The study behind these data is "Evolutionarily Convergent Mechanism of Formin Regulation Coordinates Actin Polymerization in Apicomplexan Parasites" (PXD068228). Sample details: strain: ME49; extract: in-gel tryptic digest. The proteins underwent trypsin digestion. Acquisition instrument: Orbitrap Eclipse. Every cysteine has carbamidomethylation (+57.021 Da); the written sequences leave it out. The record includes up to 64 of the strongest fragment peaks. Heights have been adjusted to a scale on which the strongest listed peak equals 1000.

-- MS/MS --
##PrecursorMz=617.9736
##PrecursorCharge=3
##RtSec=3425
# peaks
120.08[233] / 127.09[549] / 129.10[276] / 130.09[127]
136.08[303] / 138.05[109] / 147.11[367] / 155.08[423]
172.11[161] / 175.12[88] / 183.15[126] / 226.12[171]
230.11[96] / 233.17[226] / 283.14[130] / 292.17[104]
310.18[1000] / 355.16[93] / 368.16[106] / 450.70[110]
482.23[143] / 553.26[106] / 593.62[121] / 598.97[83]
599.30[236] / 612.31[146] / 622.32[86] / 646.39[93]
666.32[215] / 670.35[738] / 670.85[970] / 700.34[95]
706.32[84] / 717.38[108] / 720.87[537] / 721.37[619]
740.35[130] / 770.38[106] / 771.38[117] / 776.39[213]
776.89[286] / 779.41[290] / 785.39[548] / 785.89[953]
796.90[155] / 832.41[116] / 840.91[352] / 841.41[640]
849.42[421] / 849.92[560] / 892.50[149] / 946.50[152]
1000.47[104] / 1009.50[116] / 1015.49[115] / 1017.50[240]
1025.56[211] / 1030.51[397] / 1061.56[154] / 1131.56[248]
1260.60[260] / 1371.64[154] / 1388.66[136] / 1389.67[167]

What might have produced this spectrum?
GPQETPARPFAFAGDYK
Reliability: high

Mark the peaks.
imm F = 120.08, a2 = 127.09, y1-18 = 129.10, y1-17 = 130.09, imm Y = 136.08, y1 = 147.11, b2 = 155.08, int(PQ) = 226.12, b3 = 283.14, y2-18 = 292.17, y2 = 310.18, int(PQE) = 355.16, y4 = 482.23, y5 = 553.26, y16^3+ = 598.97, prec-17^3+ = 612.31, y12^2+ = 670.35, y12^2+ isotope = 670.85, y6 = 700.34, y13^2+ = 720.87, y13^2+ isotope = 721.37, y7 = 771.38, y14-18^2+ = 776.39, y14-17^2+ = 776.89, y14^2+ = 785.39, y14^2+ isotope = 785.89, y15-17^2+ = 840.91, y15-17^2+ isotope = 841.41, y15^2+ = 849.42, y15^2+ isotope = 849.92, y9 = 1015.49